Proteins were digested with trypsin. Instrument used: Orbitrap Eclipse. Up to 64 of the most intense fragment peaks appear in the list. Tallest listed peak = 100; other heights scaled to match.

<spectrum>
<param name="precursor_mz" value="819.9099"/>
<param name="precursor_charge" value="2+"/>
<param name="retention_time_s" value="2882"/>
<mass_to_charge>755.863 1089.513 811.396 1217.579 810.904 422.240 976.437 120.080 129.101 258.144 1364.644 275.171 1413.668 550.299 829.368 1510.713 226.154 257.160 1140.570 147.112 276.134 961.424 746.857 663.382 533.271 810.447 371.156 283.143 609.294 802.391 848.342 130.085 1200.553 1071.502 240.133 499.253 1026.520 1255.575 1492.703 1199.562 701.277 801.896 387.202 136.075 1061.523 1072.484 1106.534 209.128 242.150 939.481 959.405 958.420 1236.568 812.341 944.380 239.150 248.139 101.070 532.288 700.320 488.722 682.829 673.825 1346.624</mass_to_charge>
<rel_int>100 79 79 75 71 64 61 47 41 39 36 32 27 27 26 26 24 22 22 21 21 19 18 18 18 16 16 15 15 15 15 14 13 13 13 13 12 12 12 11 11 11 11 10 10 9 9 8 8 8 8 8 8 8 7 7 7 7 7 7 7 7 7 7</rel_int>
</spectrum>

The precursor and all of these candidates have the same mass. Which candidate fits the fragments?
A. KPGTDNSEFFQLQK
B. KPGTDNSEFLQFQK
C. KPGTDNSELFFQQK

B
The number of matched b and y ions is 21 for A, 25 for B and 21 for C.

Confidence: 0.99
Explained peaks:
101.070 Q immonium
120.080 F immonium
129.101 y1-H2O
130.085 y1-NH3
147.112 y1
209.128 b2-NH3
226.154 b2
242.150 LQ internal
248.139 QF-CO internal
257.160 y2-H2O
258.144 y2-NH3
275.171 y2
276.134 QF internal
371.156 PGTD internal
422.240 y3
488.722 b9^2
499.253 b5
532.288 y4-H2O
533.271 y4-NH3
550.299 y4
609.294 b11^2
663.382 y5
673.825 b12-H2O^2
682.829 b12^2
700.320 b7
746.857 b13^2
755.863 y13^2
810.447 y6
810.904 parent-H2O^2
811.396 parent-NH3^2
812.341 b8-NH3
829.368 b8
939.481 y7
958.420 b9-H2O
959.405 b9-NH3
976.437 b9
1026.520 y8
1061.523 a10
1071.502 b10-H2O
1072.484 b10-NH3
1089.513 b10
1140.570 y9
1199.562 b11-H2O
1200.553 b11-NH3
1217.579 b11
1346.624 b12-H2O
1364.644 b12
1413.668 y12
1492.703 b13
1510.713 y13